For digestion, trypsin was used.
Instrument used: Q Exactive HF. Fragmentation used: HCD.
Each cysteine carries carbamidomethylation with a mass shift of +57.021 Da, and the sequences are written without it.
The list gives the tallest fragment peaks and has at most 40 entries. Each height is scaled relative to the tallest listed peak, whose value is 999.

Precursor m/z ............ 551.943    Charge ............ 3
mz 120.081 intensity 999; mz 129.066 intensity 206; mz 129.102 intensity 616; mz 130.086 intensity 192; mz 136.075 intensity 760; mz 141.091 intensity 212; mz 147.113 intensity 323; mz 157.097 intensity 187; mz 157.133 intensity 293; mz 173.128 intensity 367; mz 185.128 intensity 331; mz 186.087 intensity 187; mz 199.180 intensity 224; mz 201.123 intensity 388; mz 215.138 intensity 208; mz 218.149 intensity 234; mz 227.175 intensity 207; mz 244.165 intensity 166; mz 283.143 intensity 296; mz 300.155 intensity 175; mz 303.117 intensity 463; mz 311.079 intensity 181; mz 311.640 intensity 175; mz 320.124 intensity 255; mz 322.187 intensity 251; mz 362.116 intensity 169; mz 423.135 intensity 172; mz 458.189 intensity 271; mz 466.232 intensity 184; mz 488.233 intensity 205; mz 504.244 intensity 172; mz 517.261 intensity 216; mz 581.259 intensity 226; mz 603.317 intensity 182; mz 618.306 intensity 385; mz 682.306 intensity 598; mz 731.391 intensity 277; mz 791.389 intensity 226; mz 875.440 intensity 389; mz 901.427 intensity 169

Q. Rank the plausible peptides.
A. LADFGVAGQLTDTM[+15.9949]AK, 0.99

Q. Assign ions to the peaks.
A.
* 120.081 = F immonium
* 129.102 = y1-H2O
* 130.086 = y1-NH3
* 147.113 = y1
* 157.133 = a2
* 185.128 = b2
* 201.123 = y2-NH3
* 218.149 = y2
* 300.155 = b3
* 320.124 = int(DFG)
* 466.232 = y4
* 504.244 = b5
* 517.261 = y5-CH4SO
* 581.259 = y5
* 603.317 = b6
* 618.306 = y6-CH4SO
* 682.306 = y6
* 731.391 = y7-CH4SO

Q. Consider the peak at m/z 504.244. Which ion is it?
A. At m/z 504.244 the ion is b5, which denotes the first 5 residues (LADFG), charge 1+.

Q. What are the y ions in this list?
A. y1, y2, y4, y5 and y6.